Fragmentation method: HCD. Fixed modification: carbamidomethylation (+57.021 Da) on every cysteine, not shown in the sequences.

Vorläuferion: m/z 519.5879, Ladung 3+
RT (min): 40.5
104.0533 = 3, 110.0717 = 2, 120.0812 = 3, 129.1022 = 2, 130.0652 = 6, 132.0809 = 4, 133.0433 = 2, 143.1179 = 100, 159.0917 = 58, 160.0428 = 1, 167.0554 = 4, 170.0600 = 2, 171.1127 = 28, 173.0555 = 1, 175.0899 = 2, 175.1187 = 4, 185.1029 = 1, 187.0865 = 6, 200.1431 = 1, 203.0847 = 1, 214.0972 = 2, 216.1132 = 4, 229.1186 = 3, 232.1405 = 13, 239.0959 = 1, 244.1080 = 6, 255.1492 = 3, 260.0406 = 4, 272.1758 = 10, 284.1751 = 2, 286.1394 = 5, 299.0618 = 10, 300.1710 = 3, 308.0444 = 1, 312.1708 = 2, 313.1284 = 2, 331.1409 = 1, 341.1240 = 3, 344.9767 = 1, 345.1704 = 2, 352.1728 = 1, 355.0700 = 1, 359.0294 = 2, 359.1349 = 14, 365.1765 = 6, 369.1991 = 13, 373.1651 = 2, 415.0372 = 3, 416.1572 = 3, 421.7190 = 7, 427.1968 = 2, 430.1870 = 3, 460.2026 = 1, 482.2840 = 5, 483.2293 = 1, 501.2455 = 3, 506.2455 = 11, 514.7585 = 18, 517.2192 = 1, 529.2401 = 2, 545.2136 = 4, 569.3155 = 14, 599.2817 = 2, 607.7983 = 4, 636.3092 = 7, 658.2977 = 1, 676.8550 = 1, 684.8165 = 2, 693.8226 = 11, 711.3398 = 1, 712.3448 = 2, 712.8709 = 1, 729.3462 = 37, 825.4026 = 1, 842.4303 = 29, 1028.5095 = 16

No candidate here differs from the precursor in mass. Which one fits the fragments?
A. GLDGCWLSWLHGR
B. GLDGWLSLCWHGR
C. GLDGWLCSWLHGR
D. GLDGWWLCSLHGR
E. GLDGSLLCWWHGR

D = GLDGWWLCSLHGR.

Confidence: firm, 99%
Annotation:
- 175.1187: y1
- 232.1405: y2
- 369.1991: y3
- 185.1029: y3^2
- 482.2840: y4
- 569.3155: y5
- 729.3462: y6
- 365.1765: y6^2
- 842.4303: y7
- 421.7190: y7^2
- 1028.5095: y8
- 514.7585: y8^2
- 607.7983: y9^2
- 636.3092: y10^2
- 693.8226: y11^2
- 171.1127: b2
- 286.1394: b3
- 529.2401: b5
- 352.1728: y3-NH3
- 711.3398: y6-H2O
- 825.4026: y7-NH3
- 506.2455: y8-NH3^2
- 599.2817: y9-NH3^2
- 684.8165: y11-H2O^2
- 143.1179: a2
- 501.2455: a5
- 173.0555: internal-DG
- 216.1132: internal-GW-CO
- 229.1186: internal-LD
- 244.1080: internal-GW
- 272.1758: internal-WL-CO
- 300.1710: internal-WL
- 345.1704: internal-WW-CO
- 359.1349: internal-DGW
- 373.1651: internal-WW
- 430.1870: internal-GWW
- 460.2026: internal-WLC
- 545.2136: internal-DGWW
- 110.0717: Imm-H
- 133.0433: Imm-C(cam)
- 159.0917: Imm-W